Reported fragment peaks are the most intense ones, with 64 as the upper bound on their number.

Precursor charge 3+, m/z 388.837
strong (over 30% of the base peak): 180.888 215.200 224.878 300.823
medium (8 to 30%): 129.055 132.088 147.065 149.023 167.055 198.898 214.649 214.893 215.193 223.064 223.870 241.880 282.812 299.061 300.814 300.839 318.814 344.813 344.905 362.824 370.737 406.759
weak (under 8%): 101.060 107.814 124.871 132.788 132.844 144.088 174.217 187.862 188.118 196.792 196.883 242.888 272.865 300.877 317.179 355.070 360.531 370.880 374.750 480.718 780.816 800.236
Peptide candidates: no peptide assigned

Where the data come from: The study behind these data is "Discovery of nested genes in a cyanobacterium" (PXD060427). Material from Synechocystis sp. PCC 6803 was analysed. The study combined ribosome profiling and deep proteomics to identify nested genes in the cyanobacterium Synechocystis sp. PCC 6803. FLAG-tagged proteins, including nested-gene products and their host-gene products, with sfGFP-FLAG as control, were expressed from a rhamnose-inducible plasmid and subjected to anti-FLAG co-immunoprecipitation in triplicate. The sample: strain: PCC 6803 wild type; material: cells; genotype: wild type carrying rhamnose-inducible FLAG-tagged protein plasmid; medium: CD medium, high-density cultivation; time: 24 h after rhamnose induction; extract: anti-FLAG co-immunoprecipitation eluate. Protease: trypsin. Recorded on Q Exactive HF. These are deconvoluted peaks, so an ion of higher charge, the precursor included, can appear at its 1+ m/z.